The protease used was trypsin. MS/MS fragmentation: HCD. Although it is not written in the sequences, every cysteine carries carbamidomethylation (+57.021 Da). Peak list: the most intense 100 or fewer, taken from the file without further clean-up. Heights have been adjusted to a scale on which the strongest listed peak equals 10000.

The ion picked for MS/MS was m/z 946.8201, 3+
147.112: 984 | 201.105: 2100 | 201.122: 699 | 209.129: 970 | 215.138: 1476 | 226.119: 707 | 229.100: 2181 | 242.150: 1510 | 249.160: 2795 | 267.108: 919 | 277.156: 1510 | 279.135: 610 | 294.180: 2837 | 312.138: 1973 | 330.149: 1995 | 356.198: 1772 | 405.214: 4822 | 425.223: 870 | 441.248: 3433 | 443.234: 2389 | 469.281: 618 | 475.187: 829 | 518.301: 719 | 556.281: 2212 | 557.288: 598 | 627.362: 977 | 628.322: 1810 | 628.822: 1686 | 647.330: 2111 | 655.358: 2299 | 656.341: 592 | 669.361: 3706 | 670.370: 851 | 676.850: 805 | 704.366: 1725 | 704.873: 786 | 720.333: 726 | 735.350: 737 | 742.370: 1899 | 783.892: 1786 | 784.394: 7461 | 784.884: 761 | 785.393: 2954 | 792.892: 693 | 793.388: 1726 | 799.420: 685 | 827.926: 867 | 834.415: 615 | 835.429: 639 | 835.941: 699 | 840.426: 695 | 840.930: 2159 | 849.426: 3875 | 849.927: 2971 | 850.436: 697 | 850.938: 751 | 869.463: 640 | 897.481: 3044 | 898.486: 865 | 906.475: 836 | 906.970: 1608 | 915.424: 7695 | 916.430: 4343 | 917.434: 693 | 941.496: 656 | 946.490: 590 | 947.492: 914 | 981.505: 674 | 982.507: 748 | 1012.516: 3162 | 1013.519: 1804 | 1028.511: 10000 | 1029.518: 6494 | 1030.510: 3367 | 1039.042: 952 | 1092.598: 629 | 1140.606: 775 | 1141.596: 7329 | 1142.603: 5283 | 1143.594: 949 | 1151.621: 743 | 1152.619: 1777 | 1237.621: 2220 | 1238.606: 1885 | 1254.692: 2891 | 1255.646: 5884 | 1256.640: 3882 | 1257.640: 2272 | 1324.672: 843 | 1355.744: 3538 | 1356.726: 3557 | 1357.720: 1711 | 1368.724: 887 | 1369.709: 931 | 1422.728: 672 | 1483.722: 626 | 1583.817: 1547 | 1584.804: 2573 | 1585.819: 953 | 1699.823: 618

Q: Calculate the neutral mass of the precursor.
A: The expression (m/z − 1.00728) × 3 evaluates to 2837.438 Da.

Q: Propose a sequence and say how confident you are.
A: YLQLHEIDKDPMTLIIMDIDFFK
How sure: 0.99
Also possible: none close

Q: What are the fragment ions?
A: 1028.511 y8; 915.424 y7; 784.394 b6; 1141.596 y9; 1029.518 y8 isotope; 1255.646 b10; 1142.603 y9 isotope; 405.214 b3; 916.430 y7 isotope; 1256.640 b10 isotope; 849.426 b14²⁺; 669.361 y5; 1355.744 y11; 441.248 y3; 1012.516 b8; 897.481 b7; 849.927 b14²⁺ isotope; 785.393 b6 isotope; 1254.692 y10; 294.180 y2; 249.160 a2; 1584.804 b13; 443.234 internal PMTL; 655.358 b5; 1257.640 b10 2nd isotope; 1237.621 b10-H2O; 556.281 y4; 229.100 internal PM; 840.930 b14-NH3²⁺; 201.105 internal PM-CO; 330.149 internal PMT; 312.138 internal PMT-H2O; 742.370 b12²⁺; 1238.606 b10-NH3; 628.322 b10²⁺; 1013.519 b8 isotope; 783.892 b13-H2O²⁺; 628.822 b10²⁺ isotope; 1583.817 y13; 242.150 internal LQ; 277.156 b2; 215.138 internal TL; 147.112 y1; 627.362 a5; 1585.819 b13 isotope; 267.108 internal HE; 898.486 b7 isotope; 670.370 y5 isotope; 475.187 internal MDID; 676.850 b11²⁺; 1140.606 b9; 850.938 b14²⁺ 3rd isotope; 518.301 b4; 850.436 b14²⁺ 2nd isotope; 840.426 b14-H2O²⁺; 792.892 b13²⁺; 917.434 y7 2nd isotope; 1483.722 b12; 557.288 y4 isotope

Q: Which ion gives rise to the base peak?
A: Ion y8 is the peak at m/z 1028.511: the last 8 residues (IMDIDFFK), charge 1+.